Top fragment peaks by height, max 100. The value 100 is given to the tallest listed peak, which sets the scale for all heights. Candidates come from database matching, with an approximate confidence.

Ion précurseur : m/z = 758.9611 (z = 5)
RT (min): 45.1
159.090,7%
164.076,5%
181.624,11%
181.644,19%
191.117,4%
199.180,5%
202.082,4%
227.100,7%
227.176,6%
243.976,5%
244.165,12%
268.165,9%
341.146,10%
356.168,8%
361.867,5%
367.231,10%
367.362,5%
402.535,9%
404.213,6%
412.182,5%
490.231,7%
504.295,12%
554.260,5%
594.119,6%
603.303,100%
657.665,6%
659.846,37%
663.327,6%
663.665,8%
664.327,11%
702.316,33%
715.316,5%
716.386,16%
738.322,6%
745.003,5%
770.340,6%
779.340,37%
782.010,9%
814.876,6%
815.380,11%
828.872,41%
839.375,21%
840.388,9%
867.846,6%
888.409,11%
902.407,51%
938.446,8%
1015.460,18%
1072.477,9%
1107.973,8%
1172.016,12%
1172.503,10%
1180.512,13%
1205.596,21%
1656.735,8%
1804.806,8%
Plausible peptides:
1. AFHSLYEGRHEDDVFPENSEIIPAVVHPDSNNR: strong
Theoretical neutral mass: 3789.7772 Da; Intensity explained: 74%; Bond coverage: 13 of 32; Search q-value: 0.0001; Protein: Vacuolar cation-transporting ATPase YPK9 (YPK9, Q12697); Residues: 881-913; Stretches of unproven order: A1-H3, S4-D13, P16-E17, S19-E20, P23-V25, P28-D29, S30-R33
Ions assigned:
- 603.303: y11²⁺
- 902.407: b15²⁺
- 828.872: b14²⁺
- 659.846: y12²⁺
- 779.340: b13²⁺
- 702.316: y6
- 839.375: y7
- 1205.596: y11
- 1015.460: b17²⁺
- 716.386: y13²⁺
- 1180.512: b20²⁺
- 1172.016: b20-NH3²⁺
- 504.295: PAVVH internal
- 367.231: PAVV internal
- 341.146: PEN internal
- 402.535: y11³⁺
- 268.165: PAV internal
- 1072.477: b18²⁺
- 356.168: b3
- 663.665: y18³⁺ 13C
- 938.446: y8
- 1656.735: b14
- 490.231: y4
- 227.100: PE internal
- 663.327: y18³⁺
- 227.176: II internal
- 770.340: b13-H2O²⁺
- 199.180: II-CO internal
- 715.316: b18³⁺
- 202.082: NS internal
- 191.117: a2

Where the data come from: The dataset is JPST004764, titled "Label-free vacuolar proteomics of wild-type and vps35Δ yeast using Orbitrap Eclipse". Organism(s): Saccharomyces cerevisiae. The sample: strain: BY4741; material: isolated vacuoles; genotype: vps35 deletion; time: stationary phase. For digestion, trypsin was used. MS/MS on Orbitrap Eclipse, fragmentation by HCD.